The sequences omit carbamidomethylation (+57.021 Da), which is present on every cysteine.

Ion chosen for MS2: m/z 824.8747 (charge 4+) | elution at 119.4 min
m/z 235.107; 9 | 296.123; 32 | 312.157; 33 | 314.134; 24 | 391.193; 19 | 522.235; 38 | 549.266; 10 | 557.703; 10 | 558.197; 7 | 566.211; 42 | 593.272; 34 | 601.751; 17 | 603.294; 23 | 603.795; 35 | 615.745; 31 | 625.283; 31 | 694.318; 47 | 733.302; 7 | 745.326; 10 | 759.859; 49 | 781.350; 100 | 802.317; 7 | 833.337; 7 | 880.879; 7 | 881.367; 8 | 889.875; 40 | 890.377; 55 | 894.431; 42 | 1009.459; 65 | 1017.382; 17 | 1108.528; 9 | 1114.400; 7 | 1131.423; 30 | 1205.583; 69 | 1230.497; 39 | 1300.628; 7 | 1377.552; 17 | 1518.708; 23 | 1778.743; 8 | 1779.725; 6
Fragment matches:
391.19 y3
522.24 y4
593.27 y5
694.32 y6
781.35 y7
894.43 y8
1009.46 y9
1108.53 y10
1205.58 y11
603.29 y11²⁺
1518.71 y14
759.86 y14²⁺
1017.38 b9
1131.42 b10
566.21 b10²⁺
1230.50 b11
615.75 b11²⁺
1377.55 b12
833.34 b15²⁺
1778.74 b16
889.88 b16²⁺
1114.40 b10-NH3
557.70 b10-NH3²⁺
880.88 b16-H2O²⁺
881.37 b16-NH3²⁺
235.11 internal FS
296.12 internal PSE-H2O
312.16 internal PVD
314.13 internal PSE
625.28 internal PSEPVD
890.38 b16²⁺+i
Rank 1: NGEENKDDDNVFSSNLPSEPVDISTAMSER
Confidence: 0.99
Modifications: none; Formula: C134H210N38O57S; Theoretical neutral mass: 3295.4423 Da; Precursor mass error: +8.3 ppm; Explained intensity: 90%; Organism: Homo sapiens; Neutral mass: 3295.470 Da

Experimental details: The sample was taken from Homo sapiens. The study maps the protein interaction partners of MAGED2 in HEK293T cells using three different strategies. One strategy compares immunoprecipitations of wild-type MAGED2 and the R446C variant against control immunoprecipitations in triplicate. Sample conditions: strain: HEK293T; material: cells. Proteins were proteolysed with trypsin. Fragmented by HCD.